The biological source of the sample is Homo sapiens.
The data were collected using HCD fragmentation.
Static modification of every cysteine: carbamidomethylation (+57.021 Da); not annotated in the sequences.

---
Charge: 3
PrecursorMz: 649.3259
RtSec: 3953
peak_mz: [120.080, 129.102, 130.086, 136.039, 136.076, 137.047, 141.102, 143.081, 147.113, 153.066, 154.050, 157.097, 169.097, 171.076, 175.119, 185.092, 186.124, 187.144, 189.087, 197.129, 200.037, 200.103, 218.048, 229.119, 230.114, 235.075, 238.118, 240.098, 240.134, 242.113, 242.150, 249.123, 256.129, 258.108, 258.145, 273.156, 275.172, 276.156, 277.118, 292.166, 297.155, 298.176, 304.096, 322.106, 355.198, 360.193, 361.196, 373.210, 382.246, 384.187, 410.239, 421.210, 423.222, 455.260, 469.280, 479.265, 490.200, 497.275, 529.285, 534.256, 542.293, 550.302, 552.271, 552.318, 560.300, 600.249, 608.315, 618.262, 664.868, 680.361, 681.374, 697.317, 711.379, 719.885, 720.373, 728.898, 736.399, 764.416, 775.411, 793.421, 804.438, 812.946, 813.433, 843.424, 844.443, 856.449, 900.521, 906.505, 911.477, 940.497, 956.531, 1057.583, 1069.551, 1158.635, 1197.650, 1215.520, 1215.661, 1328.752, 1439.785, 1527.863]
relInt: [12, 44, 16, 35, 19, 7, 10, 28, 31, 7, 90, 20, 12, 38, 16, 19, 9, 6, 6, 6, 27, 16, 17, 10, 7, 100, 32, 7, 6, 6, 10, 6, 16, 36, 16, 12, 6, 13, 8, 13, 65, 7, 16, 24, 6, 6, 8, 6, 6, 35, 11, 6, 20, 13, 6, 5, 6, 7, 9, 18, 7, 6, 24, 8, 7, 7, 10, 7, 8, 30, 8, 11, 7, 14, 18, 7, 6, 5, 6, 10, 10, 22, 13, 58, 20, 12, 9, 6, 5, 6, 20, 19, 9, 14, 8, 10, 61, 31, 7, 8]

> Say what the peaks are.
120.080 → F immonium
129.102 → y1-H2O
130.086 → y1-NH3
136.076 → Y immonium
147.113 → y1
171.076 → b2-CH4SO
235.075 → b2
238.118 → internal SPA-H2O
256.129 → internal SPA
258.108 → b3-CH4SO
258.145 → y2-H2O
276.156 → y2
297.155 → internal PAQ
304.096 → b3-H2O
322.106 → b3
373.210 → internal LGTT
384.187 → internal SPAQ
410.239 → internal PAQL
421.210 → internal YKE
423.222 → y3
490.200 → b5
529.285 → y8 2+
534.256 → y4-H2O
542.293 → y14 3+
552.271 → y4
600.249 → b6-H2O
608.315 → y10 2+
618.262 → b6
664.868 → y11 2+
680.361 → y5
719.885 → y12-H2O 2+
720.373 → y12-NH3 2+
728.898 → y12 2+
764.416 → y13 2+
812.946 → y14 2+
843.424 → y6
856.449 → y15 2+

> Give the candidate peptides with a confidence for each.
SM(ox)SPAQLGTTIYKEFEK (prob. 99%)